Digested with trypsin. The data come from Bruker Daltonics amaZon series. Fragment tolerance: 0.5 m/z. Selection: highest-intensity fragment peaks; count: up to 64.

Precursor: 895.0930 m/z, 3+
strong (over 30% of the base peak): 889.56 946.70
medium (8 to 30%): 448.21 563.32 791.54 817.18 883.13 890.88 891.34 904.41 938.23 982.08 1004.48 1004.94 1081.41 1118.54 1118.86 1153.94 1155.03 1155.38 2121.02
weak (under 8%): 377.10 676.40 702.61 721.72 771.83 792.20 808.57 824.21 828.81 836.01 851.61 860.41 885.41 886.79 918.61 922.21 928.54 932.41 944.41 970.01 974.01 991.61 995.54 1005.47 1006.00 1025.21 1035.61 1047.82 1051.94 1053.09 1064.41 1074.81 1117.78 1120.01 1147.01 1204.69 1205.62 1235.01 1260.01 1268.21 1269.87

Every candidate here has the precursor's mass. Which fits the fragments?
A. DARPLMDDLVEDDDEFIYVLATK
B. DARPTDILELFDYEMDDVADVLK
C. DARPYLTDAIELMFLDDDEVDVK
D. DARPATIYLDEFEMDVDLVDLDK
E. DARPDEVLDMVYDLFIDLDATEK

Best fit: E

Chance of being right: 99%
Annotated peaks: 377.10 = y3, 448.21 = y4, 563.32 = y5, 676.40 = y6, 721.72 = y12^2, 791.54 = y7, 817.18 = b14^2, 885.41 = y15-18^2, 890.88 = b15^2, 904.41 = y8, 938.23 = b16-18^2, 946.70 = b16^2, 991.61 = y17-18^2, 995.54 = b17-18^2, 1004.94 = b17^2, 1118.54 = b19^2, 1153.94 = b20^2, 1204.69 = b21^2, 2121.02 = b18